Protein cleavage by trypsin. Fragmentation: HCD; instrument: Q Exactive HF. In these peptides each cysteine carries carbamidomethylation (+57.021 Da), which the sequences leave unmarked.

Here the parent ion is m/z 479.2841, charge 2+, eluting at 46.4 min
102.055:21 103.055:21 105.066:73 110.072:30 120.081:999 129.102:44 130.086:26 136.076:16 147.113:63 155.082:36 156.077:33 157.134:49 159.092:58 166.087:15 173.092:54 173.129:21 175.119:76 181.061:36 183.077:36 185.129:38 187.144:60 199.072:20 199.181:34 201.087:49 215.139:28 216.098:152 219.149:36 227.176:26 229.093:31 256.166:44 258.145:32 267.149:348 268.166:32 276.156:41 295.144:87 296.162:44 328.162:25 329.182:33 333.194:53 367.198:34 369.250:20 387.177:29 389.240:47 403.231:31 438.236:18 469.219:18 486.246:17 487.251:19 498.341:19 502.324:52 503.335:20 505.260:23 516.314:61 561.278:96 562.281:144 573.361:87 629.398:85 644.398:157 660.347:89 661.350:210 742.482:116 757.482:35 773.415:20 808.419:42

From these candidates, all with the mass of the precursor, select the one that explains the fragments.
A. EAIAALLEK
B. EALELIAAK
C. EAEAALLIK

Best fit: A
Match counts for b and y ions: 8 for A, 4 for B and 3 for C.

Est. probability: 0.99
Ion assignments: 102.055 is a1, 129.102 is y1-H2O, 130.086 is y1-NH3, 147.113 is y1, 173.092 is a2, 183.077 is b2-H2O, 201.087 is b2, 258.145 is y2-H2O, 276.156 is y2, 296.162 is b3-H2O, 367.198 is b4-H2O, 389.240 is y3, 438.236 is b5-H2O, 502.324 is y4, 573.361 is y5, 644.398 is y6, 757.482 is y7